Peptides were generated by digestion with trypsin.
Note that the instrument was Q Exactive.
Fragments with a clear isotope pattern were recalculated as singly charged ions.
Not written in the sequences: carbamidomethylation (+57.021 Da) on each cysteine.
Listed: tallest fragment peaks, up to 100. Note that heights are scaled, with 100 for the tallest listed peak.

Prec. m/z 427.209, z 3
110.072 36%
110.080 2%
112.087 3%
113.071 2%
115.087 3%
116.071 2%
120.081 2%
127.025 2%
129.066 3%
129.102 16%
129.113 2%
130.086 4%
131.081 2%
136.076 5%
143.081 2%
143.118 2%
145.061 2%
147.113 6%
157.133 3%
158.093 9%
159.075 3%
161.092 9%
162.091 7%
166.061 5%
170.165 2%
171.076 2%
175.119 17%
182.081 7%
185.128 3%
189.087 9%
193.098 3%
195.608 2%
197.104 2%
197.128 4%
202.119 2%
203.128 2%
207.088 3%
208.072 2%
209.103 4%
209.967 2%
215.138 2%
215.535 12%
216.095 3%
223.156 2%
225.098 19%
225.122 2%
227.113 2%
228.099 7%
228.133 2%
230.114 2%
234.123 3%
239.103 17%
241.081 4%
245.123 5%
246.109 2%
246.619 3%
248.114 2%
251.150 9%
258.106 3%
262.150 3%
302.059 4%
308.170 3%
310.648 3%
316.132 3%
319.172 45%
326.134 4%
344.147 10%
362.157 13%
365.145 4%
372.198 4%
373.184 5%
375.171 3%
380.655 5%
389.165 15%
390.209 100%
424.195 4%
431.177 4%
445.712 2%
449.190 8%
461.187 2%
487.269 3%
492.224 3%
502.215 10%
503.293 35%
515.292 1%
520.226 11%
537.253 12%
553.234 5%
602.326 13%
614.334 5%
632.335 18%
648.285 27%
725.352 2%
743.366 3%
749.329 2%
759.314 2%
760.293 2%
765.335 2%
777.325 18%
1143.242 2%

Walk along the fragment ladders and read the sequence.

Precursor m/z 427.209, charge 3+, neutral mass 1278.605 Da.

y ladder (C-terminus first), start = water + proton (19.018):
y1 175.119: +156.101 = R
y2 262.150: +87.031 = S
y3 319.172: +57.022 = G
y4 390.209: +71.037 = A
y5 503.293: +113.084 = L/I
y6 632.335: +129.042 = E
Delta mass, final y ion to intact peptide (MH+): 647.28 = residues not identified by this step

Beginning at a proton (1.007), read the b ions from the N-terminus:
b2 225.098: +224.091 = possibly H + S (order not shown)
b3 362.157: +137.059 = H
b4 449.190: +87.033 = S
b5 520.226: +71.036 = A
b6 648.285: +128.059 = Q
b7 777.325: +129.040 = E

The steps fix <gap 224.091>HSAQELAGSR, where a mass stands for residues that they leave open. Mass does not tell L from I, so L stands for either.

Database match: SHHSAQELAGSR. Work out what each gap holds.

- SH: calculated 224.091, observed 224.091
The whole peptide comes to 1278.607 Da, against 1278.605 measured.

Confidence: very high, 99%
Peak annotations: 175.119 is y1 +R; 262.150 is y2 +S; 319.172 is y3 +G; 390.209 is y4 +A; 195.608 is y4++; 503.293 is y5 +L; 632.335 is y6 +E; 225.098 is b2 +SH; 362.157 is b3 +H; 449.190 is b4 +S; 520.226 is b5 +A; 648.285 is b6 +Q; 777.325 is b7 +E; 389.165 is b7++; 445.712 is b8++ +L; 158.093 is y1-NH3; 245.123 is y2-NH3; 372.198 is y4-H2O; 373.184 is y4-NH3; 743.366 is y7-NH3; 207.088 is b2-H2O; 344.147 is b3-H2O; 431.177 is b4-H2O; 216.095 is b4-H2O++; 502.215 is b5-H2O; 316.132 is b6-NH3++; 759.314 is b7-H2O; 760.293 is b7-NH3; 380.655 is b7-NH3++; 197.104 is a2; 749.329 is a7; 129.066 is AG internal; 131.081 is SA-CO internal; 145.061 is GS internal; 157.133 is LA-CO internal; 159.075 is SA internal; 185.128 is LA internal; 230.114 is QE-CO internal; 258.106 is QE internal; 424.195 is HSAQ internal; 110.072 is imm. H; 112.087 is imm. R-NH3; 129.113 is imm. R